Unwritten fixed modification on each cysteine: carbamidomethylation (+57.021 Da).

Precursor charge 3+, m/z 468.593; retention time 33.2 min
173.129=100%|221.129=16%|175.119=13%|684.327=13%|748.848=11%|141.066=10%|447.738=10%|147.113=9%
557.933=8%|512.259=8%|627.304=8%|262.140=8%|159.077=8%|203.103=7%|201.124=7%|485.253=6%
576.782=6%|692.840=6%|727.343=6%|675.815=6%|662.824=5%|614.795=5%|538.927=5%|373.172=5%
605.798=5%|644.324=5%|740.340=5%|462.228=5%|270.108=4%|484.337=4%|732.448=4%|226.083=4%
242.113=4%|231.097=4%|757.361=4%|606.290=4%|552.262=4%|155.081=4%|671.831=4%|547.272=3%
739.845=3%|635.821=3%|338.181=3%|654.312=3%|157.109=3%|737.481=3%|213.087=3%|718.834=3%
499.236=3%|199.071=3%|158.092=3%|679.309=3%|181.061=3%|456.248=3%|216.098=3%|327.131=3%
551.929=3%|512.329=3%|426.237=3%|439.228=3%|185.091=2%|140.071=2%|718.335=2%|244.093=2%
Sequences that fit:
1. TFKGRGIPGVEDK - 0.90
Formula: C62H102N18O19; Intensity explained: 13%; Cleavages seen: 4 of 12; Protein: Transketolase (TKT, A0A9L0SW60); Protein's organism: Equus caballus; Order taken from the database: T1-I7, G9-E11
Peaks accounted for:
mz,ion
147.113,y1
262.140,y2
547.272,y5
644.324,y6
373.172,y3-H2O
627.304,y6-NH3
221.129,a2

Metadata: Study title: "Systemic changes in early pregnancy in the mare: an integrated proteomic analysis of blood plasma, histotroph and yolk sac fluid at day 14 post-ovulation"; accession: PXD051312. Sampled organism(s): Equus caballus. Enzyme used for proteolysis: trypsin. Peptides were fragmented with HCD.